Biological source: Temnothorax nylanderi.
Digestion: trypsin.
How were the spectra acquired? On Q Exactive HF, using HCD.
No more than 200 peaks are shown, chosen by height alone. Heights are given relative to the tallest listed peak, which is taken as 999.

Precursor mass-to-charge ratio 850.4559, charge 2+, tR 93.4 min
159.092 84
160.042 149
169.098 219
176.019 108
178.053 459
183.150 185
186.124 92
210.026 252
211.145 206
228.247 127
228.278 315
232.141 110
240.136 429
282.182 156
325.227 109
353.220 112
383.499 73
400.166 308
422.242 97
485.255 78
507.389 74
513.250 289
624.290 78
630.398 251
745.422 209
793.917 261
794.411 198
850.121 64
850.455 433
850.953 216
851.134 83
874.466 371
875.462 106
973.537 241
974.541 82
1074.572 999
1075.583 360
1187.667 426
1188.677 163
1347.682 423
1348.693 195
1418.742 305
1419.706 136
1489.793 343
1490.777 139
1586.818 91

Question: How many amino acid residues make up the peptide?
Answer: 16 residues.

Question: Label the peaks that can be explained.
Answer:
232.141  y2 +GR
630.398  y6
745.422  y7 +D
874.466  y8 +E
973.537  y9 +V
1074.572  y10 +T
1187.667  y11 +I
1347.682  y12 +C(cam)
1418.742  y13 +A
1489.793  y14 +A
1586.818  y15 +P
793.917  y15++
211.145  b2 +IP
282.182  b3 +A
353.220  b4 +A
513.250  b5 +C(cam)
183.150  a2
325.227  a4
485.255  a5
850.455  p++
169.098  internal PA
240.136  internal PAA
400.166  internal PAAC(cam)
850.953  p++ isotope
875.462  y8 isotope
974.541  y9 isotope
1075.583  y10 isotope
1188.677  y11 isotope
1348.693  y12 isotope

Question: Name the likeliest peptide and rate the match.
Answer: IPAAC(cam)ITVEDATLLGR 99%

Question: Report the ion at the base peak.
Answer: m/z 1074.572 is y10: the last 10 residues (TVEDATLLGR), charge 1+.

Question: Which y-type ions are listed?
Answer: y2, y6, y7, y8, y9, y10, y11, y12, y13, y14 and y15.

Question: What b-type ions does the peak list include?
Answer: b2, b3, b4 and b5.